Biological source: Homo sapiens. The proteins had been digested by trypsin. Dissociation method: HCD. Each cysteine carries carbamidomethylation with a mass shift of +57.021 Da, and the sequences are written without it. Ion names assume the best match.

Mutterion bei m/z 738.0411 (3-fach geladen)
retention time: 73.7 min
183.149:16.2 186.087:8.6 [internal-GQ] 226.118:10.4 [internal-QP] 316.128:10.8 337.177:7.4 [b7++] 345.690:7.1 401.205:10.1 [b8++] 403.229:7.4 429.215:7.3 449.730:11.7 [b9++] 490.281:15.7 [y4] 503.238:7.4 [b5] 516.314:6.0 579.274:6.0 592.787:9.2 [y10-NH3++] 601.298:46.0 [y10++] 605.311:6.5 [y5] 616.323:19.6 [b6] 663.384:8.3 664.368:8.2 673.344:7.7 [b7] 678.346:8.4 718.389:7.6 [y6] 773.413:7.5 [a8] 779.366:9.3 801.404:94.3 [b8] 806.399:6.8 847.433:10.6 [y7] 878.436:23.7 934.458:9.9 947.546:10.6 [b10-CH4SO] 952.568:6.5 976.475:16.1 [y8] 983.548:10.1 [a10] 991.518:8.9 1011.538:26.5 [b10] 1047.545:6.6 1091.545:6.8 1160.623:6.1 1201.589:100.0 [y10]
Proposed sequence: RAM(ox)AGLGQPLPQEELDAMIR
Assignment confidence: 90%
PTMs: oxidation on M3
Mass error: -5.7 ppm
Intensity explained: 72%
Species: Homo sapiens
Neutral mass: 2211.101 Da
Residues the ladder does not order: R1-G5, P11-Q12, A17-R20